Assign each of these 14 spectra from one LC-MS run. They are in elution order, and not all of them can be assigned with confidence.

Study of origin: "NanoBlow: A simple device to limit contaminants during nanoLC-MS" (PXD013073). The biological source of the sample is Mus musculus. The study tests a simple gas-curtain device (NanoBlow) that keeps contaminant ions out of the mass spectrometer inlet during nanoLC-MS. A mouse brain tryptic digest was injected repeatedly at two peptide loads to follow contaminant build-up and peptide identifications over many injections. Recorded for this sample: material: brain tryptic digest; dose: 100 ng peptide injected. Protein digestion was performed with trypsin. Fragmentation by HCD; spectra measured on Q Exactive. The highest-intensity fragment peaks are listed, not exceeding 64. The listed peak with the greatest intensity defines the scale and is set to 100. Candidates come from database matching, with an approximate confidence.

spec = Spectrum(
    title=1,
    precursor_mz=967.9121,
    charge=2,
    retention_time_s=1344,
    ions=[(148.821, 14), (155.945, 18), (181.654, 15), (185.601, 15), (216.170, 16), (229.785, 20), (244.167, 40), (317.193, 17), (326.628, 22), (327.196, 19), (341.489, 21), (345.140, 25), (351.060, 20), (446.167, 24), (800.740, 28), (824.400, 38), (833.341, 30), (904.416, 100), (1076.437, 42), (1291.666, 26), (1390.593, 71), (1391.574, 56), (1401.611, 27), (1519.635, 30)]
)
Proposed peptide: SEAGAEGGTVQN[Deamidated]GC[Carbamidomethyl]QDEPK
Estimated confidence: likely
Alternatives: SEAGAEGGTVQ[Deamidated]NGC[Carbamidomethyl]QDEPK, unlikely
Peak labels, assuming the first: y2 (244.167), y7 (833.341), y9 (1076.437), y13 (1390.593), y14 (1519.635), b4 (345.140)

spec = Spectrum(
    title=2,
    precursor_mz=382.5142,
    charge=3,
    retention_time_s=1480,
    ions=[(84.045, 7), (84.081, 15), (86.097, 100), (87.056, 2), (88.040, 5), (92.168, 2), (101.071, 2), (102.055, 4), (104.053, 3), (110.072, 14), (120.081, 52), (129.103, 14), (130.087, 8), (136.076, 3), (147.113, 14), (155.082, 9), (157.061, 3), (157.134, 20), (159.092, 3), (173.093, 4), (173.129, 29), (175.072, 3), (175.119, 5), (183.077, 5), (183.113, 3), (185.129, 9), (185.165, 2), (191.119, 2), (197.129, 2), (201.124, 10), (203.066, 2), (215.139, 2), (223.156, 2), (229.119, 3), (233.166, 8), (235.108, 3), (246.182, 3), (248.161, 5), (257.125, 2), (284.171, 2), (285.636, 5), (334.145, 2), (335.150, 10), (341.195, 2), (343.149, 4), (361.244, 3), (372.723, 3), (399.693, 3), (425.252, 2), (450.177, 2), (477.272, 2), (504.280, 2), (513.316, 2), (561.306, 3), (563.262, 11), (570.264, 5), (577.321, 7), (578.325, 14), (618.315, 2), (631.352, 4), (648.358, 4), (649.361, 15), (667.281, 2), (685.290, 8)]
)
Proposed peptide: EAFLN[Deamidated]GGDGHK
Estimated confidence: confident
Peak labels: y1 (147.113), y2 (284.171), y3 (341.195), y5^2 (257.125), y6 (570.264), y6^2 (285.636), y7 (685.290), y7^2 (343.149), y8^2 (399.693), y1-H2O (129.103), y1-NH3 (130.087), y7-H2O (667.281), y7-H2O^2 (334.145), b2-H2O (183.077), a1 (102.055), a2 (173.093), int. LN[Deamidated]-CO (201.124), int. LN[Deamidated] (229.119), immonium E-H2O (84.045), immonium K-NH3 (84.081), immonium L/I (86.097), immonium D (88.040), immonium H (110.072), immonium F (120.081)

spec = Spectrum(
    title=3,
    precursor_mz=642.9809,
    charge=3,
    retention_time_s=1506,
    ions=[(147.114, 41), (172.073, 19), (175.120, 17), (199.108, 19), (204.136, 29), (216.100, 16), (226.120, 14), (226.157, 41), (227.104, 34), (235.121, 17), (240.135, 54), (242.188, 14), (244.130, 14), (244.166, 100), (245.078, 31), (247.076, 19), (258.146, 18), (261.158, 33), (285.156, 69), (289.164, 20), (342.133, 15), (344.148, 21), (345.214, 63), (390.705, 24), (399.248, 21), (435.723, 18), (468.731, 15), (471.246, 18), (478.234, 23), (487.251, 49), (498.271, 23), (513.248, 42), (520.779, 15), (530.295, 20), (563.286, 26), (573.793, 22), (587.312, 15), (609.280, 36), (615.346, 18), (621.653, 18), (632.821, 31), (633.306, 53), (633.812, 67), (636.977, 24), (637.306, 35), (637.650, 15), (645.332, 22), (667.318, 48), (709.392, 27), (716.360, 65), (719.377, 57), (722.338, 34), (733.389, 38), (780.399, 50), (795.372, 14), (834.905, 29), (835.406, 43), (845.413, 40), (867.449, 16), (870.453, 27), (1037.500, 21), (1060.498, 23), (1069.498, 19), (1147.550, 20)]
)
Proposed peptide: GRDPSPGLSSQEAN[Deamidated]GQPTK
Estimated confidence: confident
Peak labels: y1 (147.114), y3 (345.214), y5 (530.295), y6 (645.332), y7 (716.360), y8 (845.413), y10 (1060.498), b5 (513.248), b7 (667.318), b8 (780.399), b8^2 (390.705), b9 (867.449), y9-H2O^2 (478.234), b10-H2O^2 (468.731), precursor-H2O^3 (636.977), precursor-NH3^3 (637.306), int. GLS-H2O (240.135), int. GLS (258.146)

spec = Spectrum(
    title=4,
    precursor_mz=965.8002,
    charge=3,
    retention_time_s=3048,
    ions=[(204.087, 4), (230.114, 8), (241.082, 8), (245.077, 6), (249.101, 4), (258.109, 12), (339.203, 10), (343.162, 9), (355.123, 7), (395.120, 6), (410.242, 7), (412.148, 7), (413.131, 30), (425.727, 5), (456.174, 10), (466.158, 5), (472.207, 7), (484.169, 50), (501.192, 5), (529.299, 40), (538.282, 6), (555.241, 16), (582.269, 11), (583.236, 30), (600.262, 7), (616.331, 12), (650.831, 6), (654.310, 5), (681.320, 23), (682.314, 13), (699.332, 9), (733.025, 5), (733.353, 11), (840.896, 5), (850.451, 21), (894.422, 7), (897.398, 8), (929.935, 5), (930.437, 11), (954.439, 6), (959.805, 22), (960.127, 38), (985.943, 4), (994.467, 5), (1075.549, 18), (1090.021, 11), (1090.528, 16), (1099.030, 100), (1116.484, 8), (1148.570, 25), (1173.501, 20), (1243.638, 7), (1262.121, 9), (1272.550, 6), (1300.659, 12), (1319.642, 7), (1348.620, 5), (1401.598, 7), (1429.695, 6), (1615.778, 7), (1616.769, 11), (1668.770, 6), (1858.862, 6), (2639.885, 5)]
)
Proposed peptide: QEN[Deamidated]GAVVPLQAGDGEEGPAPQPHSPPSTK
Estimated confidence: confident
Peak labels: y5 (529.299), y6 (616.331), y8 (850.451), y8^2 (425.727), y10 (1075.549), y10^2 (538.282), y12 (1243.638), y13 (1300.659), y13^2 (650.831), y14 (1429.695), y16 (1615.778), y18^2 (894.422), y19 (1858.862), y19^2 (929.935), y22^2 (1099.030), y23^2 (1148.570), y26^2 (1262.121), y27^2 (1319.642), b2 (258.109), b5 (501.192), b6 (600.262), b7 (699.332), y22-H2O^2 (1090.021), y22-NH3^2 (1090.528), b2-NH3 (241.082), b3-H2O (355.123), b4-H2O (412.148), b4-NH3 (413.131), b5-NH3 (484.169), b6-NH3 (583.236), b7-H2O (681.320), b7-NH3 (682.314), a2 (230.114), precursor-H2O^3 (959.805), precursor-NH3^3 (960.127), int. EN[Deamidated] (245.077), int. PLQ (339.203), int. N[Deamidated]GAV (343.162), int. PLQA (410.242), y16 iso1 (1616.769)

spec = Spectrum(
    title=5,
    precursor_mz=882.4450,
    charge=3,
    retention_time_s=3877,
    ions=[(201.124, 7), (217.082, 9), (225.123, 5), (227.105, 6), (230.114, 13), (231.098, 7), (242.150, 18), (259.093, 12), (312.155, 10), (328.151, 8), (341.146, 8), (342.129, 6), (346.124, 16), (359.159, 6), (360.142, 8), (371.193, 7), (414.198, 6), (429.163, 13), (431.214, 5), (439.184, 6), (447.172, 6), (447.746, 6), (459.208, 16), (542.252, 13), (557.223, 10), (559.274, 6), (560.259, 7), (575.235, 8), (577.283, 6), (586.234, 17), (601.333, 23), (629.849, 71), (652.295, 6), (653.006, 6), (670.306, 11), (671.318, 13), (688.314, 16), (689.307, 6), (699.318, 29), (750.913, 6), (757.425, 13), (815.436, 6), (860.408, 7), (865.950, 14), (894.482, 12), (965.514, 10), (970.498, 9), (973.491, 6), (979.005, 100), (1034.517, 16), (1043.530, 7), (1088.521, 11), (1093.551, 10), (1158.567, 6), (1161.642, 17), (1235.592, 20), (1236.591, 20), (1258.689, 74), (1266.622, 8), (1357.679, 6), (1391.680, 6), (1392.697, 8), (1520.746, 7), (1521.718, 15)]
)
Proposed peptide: ISEETQPETEELPPVAHGVPITDR via the M+1 peak
Estimated confidence: probable
Peak labels: y5 (601.333), y7 (757.425), y8 (894.482), y8^2 (447.746), y9 (965.514), y11 (1161.642), y12 (1258.689), y12^2 (629.849), y14^2 (750.913), y15^2 (815.436), y16^2 (865.950), y18^2 (979.005), y20^2 (1093.551), b2 (201.124), b4 (459.208), b5 (560.259), b6 (688.314), b23^2 (1235.592), y18-NH3^2 (970.498), y19-NH3^2 (1034.517), b3-H2O (312.155), b5-H2O (542.252), b6-H2O (670.306), a4 (431.214), int. SE (217.082), int. PE (227.105), int. TQ (230.114), int. ET (231.098), int. EE (259.093), int. PET (328.151), int. ETQ-H2O (341.146), int. EET-H2O (342.129), int. SEE (346.124), int. ETQ (359.159), int. EET (360.142), int. SEET (447.172), int. PETEE (586.234), int. PETEEL (699.318)

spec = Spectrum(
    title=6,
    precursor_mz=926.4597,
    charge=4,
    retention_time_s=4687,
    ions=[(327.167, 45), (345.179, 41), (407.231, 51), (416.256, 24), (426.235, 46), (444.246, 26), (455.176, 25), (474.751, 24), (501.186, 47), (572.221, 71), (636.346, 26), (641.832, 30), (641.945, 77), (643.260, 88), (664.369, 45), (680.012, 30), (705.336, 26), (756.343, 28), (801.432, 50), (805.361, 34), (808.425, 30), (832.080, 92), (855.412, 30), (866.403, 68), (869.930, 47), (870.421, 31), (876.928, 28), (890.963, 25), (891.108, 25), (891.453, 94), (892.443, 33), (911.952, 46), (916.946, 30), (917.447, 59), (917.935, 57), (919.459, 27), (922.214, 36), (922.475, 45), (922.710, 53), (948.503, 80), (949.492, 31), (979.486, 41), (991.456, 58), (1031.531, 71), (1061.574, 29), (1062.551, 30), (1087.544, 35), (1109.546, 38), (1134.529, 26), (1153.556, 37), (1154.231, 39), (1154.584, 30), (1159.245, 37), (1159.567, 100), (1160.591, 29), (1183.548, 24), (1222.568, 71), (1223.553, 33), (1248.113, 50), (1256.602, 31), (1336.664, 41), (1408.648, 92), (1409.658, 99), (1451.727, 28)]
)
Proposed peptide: LISEQVSHHPPISAFHAEGLN[Deamidated]NDFIFHGSIYPK
Estimated confidence: possible
Alternatives: LISEQVSHHPPISAFHAEGLNN[Deamidated]DFIFHGSIYPK, unlikely
Peak labels, assuming the first: y3 (407.231), y6 (664.369), y7 (801.432), y8 (948.503), y8^2 (474.751), y9 (1061.574), y24^2 (1336.664), y24^3 (891.453), y29^3 (1087.544), y31^3 (1159.567), y31^4 (869.930), b9 (1031.531), b16^2 (890.963), b19^3 (680.012), b23^2 (1248.113), b26^2 (1451.727), y16-H2O^2 (917.447), y16-NH3^2 (917.935), precursor-NH3^4 (922.214)

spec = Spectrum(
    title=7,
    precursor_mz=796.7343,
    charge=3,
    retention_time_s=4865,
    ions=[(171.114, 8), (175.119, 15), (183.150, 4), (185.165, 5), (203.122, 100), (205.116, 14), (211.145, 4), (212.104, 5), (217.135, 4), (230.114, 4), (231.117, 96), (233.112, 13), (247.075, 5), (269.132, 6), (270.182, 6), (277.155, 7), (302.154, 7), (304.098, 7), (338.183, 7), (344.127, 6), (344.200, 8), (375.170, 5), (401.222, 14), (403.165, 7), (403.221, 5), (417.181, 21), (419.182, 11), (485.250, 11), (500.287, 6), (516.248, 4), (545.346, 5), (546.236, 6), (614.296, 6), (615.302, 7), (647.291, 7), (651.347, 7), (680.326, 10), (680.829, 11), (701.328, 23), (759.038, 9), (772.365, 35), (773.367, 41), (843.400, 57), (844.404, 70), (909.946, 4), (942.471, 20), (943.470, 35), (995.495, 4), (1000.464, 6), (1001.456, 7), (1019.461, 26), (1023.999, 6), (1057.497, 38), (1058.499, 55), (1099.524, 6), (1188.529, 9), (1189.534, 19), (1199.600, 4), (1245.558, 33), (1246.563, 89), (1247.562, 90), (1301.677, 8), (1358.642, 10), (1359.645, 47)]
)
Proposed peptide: IPMDIMEQQ[Deamidated]PFLSDNKPLDR
Estimated confidence: unlikely
Alternatives: IPMDIMEQ[Deamidated]QPFLSDNKPLDR, unlikely; IPMDIMEQQPFLSDNKPLDR via the M+1 peak, unlikely
Peak labels, assuming the first: y1 (175.119), y4 (500.287), y11 (1301.677), y11^2 (651.347), y14^2 (844.404), y15^2 (909.946), y17^2 (1023.999), b2 (211.145), b6 (701.328), a2 (183.150)

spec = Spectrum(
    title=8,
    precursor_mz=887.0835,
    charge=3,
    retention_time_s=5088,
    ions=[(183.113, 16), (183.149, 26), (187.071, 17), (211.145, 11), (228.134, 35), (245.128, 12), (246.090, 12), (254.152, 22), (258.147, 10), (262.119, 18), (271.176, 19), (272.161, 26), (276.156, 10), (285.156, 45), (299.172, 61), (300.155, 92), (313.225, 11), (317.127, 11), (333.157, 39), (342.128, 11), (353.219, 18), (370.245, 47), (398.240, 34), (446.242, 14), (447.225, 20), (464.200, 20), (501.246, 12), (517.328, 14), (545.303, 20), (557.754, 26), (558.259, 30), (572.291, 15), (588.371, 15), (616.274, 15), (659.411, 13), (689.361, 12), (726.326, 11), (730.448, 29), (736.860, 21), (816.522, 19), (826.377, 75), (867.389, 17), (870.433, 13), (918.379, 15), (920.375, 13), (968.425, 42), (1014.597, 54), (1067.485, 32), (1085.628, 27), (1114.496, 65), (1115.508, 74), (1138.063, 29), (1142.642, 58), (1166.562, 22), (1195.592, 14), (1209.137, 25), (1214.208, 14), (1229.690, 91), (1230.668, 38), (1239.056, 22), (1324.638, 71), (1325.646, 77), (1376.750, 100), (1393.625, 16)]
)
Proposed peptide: NFAMIGLGC[Carbamidomethyl]GEGGEVVVTDM[Oxidation]DTIEK via the M+1 peak
Estimated confidence: probable
Peak labels: y2 (276.156), y8 (968.425), y9 (1067.485), y10 (1166.562), b2 (262.119), b3 (333.157), b4 (464.200), y2-H2O (258.147)

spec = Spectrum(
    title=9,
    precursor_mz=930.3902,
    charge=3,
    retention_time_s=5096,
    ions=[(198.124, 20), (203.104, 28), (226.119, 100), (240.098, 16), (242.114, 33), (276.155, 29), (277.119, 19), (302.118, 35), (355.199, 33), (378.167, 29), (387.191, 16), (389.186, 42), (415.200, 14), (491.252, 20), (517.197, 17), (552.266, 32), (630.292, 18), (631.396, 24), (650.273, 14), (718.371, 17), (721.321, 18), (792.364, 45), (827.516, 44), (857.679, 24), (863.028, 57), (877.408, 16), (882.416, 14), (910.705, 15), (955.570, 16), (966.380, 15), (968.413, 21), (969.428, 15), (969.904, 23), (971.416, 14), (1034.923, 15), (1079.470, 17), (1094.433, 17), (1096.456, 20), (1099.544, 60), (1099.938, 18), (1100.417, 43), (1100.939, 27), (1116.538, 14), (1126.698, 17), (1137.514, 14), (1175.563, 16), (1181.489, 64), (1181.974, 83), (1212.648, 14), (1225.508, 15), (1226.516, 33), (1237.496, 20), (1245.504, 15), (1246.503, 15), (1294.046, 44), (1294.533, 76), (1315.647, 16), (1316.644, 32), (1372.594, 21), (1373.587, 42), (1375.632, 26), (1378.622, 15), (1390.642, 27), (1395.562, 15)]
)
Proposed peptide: TTPQYMEGMEQVFEQC[Carbamidomethyl]QQFEEK + a sodium ion in place of a proton (+21.982 Da) (site open)
Estimated confidence: probable
Peak labels: y2 (276.155), y4 (552.266), y7 (968.413), y8 (1096.456), y9 (1225.508), y10 (1372.594), y15^2 (969.904), y17^2 (1099.938), y18^2 (1181.489), y19^2 (1245.504), y20^2 (1294.046), y20^3 (863.028), b2 (203.104), y3-H2O (387.191)

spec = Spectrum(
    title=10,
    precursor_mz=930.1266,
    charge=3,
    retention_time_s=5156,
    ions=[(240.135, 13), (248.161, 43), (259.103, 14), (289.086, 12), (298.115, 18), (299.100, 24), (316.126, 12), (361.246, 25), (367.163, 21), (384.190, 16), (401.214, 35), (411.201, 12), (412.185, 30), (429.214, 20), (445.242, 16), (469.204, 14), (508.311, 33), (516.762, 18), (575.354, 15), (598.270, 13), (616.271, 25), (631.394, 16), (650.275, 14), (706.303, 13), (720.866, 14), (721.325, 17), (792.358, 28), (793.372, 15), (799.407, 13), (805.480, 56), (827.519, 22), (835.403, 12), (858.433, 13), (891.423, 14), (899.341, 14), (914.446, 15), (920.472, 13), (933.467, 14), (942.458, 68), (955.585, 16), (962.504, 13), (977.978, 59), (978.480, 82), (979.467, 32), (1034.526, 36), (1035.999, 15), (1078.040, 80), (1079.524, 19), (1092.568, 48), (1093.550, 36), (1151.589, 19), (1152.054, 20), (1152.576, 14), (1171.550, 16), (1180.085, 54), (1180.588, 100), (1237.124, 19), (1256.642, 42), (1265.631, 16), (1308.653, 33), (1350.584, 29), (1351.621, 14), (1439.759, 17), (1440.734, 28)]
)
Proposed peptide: GNSGLGFSIAGGTDNPHIGDDPSIFITK via the M+1 peak
Estimated confidence: likely
Peak labels: y2 (248.161), y3 (361.246), y4 (508.311), y7 (805.480), y10 (1092.568), y13 (1439.759), y18^2 (942.458), y19^2 (977.978), y20^2 (1034.526), y21^2 (1078.040), y22^2 (1151.589), y23^2 (1180.085), y26^2 (1308.653), b3 (259.103), b4 (316.126), b5 (429.214), y18-H2O^2 (933.467), y23-NH3^2 (1171.550), y25-NH3^2 (1256.642), b4-H2O (298.115), b4-NH3 (299.100), b5-H2O (411.201), b5-NH3 (412.185), b6-NH3 (469.204), b7-NH3 (616.271), a5 (401.214), int. PSIF (445.242), y19^2 iso1 (978.480), y23^2 iso1 (1180.588)

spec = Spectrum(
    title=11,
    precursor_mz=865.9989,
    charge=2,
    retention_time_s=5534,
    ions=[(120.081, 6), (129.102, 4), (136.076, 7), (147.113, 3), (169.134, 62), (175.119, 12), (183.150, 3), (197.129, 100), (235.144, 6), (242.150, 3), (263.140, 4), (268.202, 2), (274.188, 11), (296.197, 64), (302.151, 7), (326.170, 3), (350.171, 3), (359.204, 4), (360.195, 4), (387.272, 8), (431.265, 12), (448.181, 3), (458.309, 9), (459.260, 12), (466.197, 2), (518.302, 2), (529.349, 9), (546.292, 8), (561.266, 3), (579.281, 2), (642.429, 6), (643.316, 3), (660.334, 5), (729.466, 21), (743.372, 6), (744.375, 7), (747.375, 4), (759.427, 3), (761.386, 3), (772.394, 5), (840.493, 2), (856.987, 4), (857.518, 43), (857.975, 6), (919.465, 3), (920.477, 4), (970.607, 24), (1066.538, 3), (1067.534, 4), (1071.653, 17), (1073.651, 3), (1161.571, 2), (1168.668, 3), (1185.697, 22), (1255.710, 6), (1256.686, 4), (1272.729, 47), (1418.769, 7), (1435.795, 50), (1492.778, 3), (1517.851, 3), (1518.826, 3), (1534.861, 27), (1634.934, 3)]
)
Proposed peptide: PVVYSNTIQSLAAIVR
Estimated confidence: confident
Peak labels: y1 (175.119), y2 (274.188), y3 (387.272), y4 (458.309), y5 (529.349), y6 (642.429), y7 (729.466), y8 (857.518), y9 (970.607), y10 (1071.653), y11 (1185.697), y12 (1272.729), y13 (1435.795), y14 (1534.861), b2 (197.129), b3 (296.197), b4 (459.260), b5 (546.292), b6 (660.334), b7 (761.386), y8-NH3 (840.493), y11-NH3 (1168.668), y12-NH3 (1255.710), y13-NH3 (1418.769), y14-NH3^2 (759.427), b6-NH3 (643.316), b7-H2O (743.372), a2 (169.134), a3 (268.202), a4 (431.265), precursor-H2O^2 (856.987), int. VY-CO (235.144), int. IQ (242.150), int. VY (263.140), int. VYS (350.171), int. YSNT (466.197), immonium Y (136.076)

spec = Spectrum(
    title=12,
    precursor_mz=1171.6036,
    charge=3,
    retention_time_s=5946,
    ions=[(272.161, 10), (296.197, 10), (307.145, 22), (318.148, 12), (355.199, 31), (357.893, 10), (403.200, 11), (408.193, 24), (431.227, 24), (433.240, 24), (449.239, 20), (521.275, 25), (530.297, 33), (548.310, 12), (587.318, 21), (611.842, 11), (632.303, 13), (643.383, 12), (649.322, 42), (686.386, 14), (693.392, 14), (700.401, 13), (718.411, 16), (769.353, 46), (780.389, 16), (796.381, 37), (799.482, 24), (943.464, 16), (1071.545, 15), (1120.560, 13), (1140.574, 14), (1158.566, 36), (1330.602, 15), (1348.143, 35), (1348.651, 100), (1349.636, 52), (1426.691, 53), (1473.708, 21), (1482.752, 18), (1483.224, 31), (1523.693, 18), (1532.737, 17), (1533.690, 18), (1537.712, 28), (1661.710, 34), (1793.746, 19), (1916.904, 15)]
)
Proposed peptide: AYLTVLGVPEKPQ[Deamidated]ISGFSSPVM[Oxidation]EGDLMQLTC[Carbamidomethyl]K
Estimated confidence: possible
Alternatives: AYLTVLGVPEKPQISGFSSPVMEGDLM[Oxidation]QLTC[Carbamidomethyl]K via the M+1 peak, unlikely; AYLTVLGVPEKPQ[Deamidated]ISGFSSPVMEGDLM[Oxidation]QLTC[Carbamidomethyl]K, unlikely
Peak labels, assuming the first: y2 (307.145), y3 (408.193), y4 (521.275), y5 (649.322), y6 (780.389), y13 (1537.712), y13^2 (769.353), y24^2 (1348.651), y26^2 (1426.691), y27^2 (1483.224), y28^2 (1532.737), b4 (449.239), b5 (548.310), b7 (718.411), y5-NH3 (632.303), y13-CH4SO (1473.708), b4-H2O (431.227), b5-H2O (530.297), b6-H2O (643.383), b7-H2O (700.401), b8-H2O (799.482), int. PEK (355.199)

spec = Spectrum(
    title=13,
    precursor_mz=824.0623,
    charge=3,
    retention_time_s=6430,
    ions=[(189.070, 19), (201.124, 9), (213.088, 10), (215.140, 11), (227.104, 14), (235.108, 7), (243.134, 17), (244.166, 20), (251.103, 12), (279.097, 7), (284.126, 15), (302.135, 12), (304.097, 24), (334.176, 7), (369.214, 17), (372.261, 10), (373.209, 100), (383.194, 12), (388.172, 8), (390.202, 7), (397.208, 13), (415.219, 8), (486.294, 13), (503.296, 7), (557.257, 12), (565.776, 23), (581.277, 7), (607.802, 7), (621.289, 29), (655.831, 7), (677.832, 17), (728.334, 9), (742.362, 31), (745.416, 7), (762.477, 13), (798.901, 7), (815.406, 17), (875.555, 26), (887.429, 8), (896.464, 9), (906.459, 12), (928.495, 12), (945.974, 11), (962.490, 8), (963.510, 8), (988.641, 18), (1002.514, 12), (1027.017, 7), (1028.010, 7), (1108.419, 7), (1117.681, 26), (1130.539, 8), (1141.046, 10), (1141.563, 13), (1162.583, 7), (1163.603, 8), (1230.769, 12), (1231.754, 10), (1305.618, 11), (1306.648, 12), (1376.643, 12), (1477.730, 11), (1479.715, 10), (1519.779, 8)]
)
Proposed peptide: GMDYLFSQ[Deamidated]HDLSFLDDVIPEK
Estimated confidence: possible
Alternatives: GMDYLFSQHDLSFLDDVIPEK via the M+1 peak, unlikely
Peak labels, assuming the first: y3 (373.209), y4 (486.294), y7 (815.406), y8 (928.495), y10 (1162.583), y16^2 (945.974), y17^2 (1002.514), y19^2 (1141.563), b2 (189.070), b3 (304.097)

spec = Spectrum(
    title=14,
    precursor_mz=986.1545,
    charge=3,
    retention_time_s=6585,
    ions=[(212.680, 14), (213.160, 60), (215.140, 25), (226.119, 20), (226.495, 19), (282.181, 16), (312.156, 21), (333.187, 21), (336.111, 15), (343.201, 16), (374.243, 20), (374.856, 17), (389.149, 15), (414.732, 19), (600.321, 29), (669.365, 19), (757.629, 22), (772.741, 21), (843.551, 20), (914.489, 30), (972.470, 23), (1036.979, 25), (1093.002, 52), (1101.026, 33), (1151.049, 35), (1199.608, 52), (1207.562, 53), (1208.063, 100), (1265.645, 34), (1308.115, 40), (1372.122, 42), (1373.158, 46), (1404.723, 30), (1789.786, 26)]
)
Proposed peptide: VLESIN[Deamidated]VQMDENTLHEILC[Carbamidomethyl]EVDLNK
Estimated confidence: unlikely
Alternatives: VLESINVQ[Deamidated]MDENTLHEILC[Carbamidomethyl]EVDLNK, unlikely; VLESINVQMDEN[Deamidated]TLHEILC[Carbamidomethyl]EVDLNK, unlikely; VLESINVQMDENTLHEILC[Carbamidomethyl]EVDLNK via the M+1 peak, unlikely
Peak labels, assuming the first: y3 (374.243), y17^2 (1036.979), y18^2 (1101.026), y20^2 (1208.063), y22^2 (1308.115), b2 (213.160), y8-H2O (972.470), int. C[Carbamidomethyl]EV (389.149)